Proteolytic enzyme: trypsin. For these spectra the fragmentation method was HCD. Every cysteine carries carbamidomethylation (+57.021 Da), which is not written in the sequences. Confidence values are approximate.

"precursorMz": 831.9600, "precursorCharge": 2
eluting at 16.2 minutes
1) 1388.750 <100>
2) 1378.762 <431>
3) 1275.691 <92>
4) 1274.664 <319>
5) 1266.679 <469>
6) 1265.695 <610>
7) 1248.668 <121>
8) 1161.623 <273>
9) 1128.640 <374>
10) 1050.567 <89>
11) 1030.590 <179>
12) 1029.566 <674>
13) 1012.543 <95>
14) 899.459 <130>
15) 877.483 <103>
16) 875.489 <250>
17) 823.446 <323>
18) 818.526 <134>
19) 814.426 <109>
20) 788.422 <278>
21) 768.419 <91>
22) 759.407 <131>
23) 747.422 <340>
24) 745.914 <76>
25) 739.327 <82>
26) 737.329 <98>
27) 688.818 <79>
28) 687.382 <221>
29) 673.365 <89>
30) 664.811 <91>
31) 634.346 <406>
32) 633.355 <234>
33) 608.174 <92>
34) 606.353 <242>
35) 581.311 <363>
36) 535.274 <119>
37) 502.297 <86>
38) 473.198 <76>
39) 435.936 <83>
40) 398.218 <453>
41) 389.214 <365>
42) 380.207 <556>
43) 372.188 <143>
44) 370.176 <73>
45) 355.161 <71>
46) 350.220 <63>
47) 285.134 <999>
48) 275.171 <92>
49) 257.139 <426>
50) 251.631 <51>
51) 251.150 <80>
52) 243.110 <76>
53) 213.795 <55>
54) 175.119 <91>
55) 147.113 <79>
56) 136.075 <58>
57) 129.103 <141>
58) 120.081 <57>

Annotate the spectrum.
285.13: b2
1029.57: y9
1265.70: y11
380.21: b3-H2O
398.22: b3
1378.76: y12
257.14: a2
634.35: b5
1128.64: y10
389.21: y3
581.31: b10^2
747.42: b6
823.45: prec-NH3^2
788.42: y7
1161.62: b10
875.49: b7
606.35: a5
633.36: y11^2
687.38: y6
372.19: y3-NH3
129.10: y1-H2O
899.46: y8-NH3
1248.67: y11-NH3
535.27: b4
1388.75: b12
1012.54: y9-NH3
275.17: y2
502.30: y4
251.15: int(IH)
147.11: y1
243.11: int(NQ)
350.22: int(IHV)
120.08: immonium F

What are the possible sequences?
HFIHVLQTGQINQK
ID confidence: confident, 99%

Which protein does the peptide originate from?
Small subunit processome component 20 homolog (UTP20, O75691), residues 1658 to 1671.

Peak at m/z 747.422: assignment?
mz=747.422; ion=b6; description=the first 6 residues (HFIHVL), charge 1+